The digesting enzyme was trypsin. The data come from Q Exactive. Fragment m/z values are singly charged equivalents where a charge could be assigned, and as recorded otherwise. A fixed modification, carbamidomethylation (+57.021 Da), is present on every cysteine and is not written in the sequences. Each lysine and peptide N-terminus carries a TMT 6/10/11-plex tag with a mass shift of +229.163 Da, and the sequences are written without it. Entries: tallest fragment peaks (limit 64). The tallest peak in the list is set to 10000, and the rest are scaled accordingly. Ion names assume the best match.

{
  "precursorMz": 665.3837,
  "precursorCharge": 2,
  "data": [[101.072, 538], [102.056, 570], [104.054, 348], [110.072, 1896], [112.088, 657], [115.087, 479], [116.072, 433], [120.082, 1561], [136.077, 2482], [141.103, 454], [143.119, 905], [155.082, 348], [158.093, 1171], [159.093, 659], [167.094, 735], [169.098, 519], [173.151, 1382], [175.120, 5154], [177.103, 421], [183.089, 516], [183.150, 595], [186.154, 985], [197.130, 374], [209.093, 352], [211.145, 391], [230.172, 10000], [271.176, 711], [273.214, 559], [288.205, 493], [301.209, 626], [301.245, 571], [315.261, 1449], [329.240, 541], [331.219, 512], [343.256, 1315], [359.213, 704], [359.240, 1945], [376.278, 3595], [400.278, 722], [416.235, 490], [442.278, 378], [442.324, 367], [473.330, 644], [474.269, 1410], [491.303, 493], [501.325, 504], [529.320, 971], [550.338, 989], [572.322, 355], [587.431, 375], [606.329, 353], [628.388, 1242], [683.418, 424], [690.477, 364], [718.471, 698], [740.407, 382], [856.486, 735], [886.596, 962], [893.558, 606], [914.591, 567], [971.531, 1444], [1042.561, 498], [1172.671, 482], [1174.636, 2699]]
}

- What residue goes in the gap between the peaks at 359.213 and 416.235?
  Here the gap is 57.022, a match for glycine (G) with its residue mass of 57.021.

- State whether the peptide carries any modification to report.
  Nope.

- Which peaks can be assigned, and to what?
  175.120 y1
288.205 y2
359.240 y3
474.269 y4
359.213 b1
416.235 b2
529.320 b3
628.388 b4
971.531 b7
1042.561 b8
158.093 y1-NH3
271.176 y2-NH3
331.219 a1
501.325 a3
102.056 imm(E)
112.088 imm(R-NH3)
230.172 whole tag

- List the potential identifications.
  EGLVLDDALR 99%

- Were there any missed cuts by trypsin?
  Zero.

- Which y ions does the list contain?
  y1, y2, y3 and y4.

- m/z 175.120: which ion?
  What appears at m/z 175.120 is y1, namely the last residue (R), charge 1+.

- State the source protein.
  Acetoacetate--CoA ligase (H16_A2860, Q0K7T4), residues 583 to 592.